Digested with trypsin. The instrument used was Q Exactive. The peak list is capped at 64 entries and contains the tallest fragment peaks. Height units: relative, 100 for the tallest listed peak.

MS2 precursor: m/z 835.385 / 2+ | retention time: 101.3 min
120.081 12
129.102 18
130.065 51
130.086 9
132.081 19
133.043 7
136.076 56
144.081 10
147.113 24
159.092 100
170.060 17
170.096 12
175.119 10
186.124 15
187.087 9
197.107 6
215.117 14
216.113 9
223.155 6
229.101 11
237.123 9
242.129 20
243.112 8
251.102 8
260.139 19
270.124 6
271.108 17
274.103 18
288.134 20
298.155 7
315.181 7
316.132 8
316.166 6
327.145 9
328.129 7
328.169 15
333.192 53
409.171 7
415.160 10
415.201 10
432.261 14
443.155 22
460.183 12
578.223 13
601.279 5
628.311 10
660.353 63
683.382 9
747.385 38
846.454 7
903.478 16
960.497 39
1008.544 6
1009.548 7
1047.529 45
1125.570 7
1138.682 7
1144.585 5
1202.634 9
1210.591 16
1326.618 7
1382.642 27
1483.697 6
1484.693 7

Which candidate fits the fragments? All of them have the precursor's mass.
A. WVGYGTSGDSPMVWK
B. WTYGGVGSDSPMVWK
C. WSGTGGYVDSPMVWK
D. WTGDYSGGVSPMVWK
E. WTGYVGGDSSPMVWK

Choice D, WTGDYSGGVSPMVWK. How many b and y ions does each candidate match? 6 for A, 8 for B, 6 for C, 14 for D and 8 for E.

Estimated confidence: almost certain
Ion assignments: 129.10 (y1-H2O), 130.09 (y1-NH3), 136.08 (Y immonium), 147.11 (y1), 159.09 (W immonium), 229.10 (int PM), 251.10 (int YS), 260.14 (a2), 270.12 (b2-H2O), 274.10 (int TGD), 288.13 (b2), 315.18 (y2-H2O), 316.13 (int SPM), 316.17 (y2-NH3), 327.15 (b3-H2O), 328.17 (int PMV), 333.19 (y2), 415.20 (int VSPM), 432.26 (y3), 460.18 (b4), 660.35 (y5), 747.39 (y6), 846.45 (y7), 903.48 (y8), 960.50 (y9), 1047.53 (y10), 1210.59 (y11), 1382.64 (y13), 1483.70 (y14), 1484.69 (y14 13C)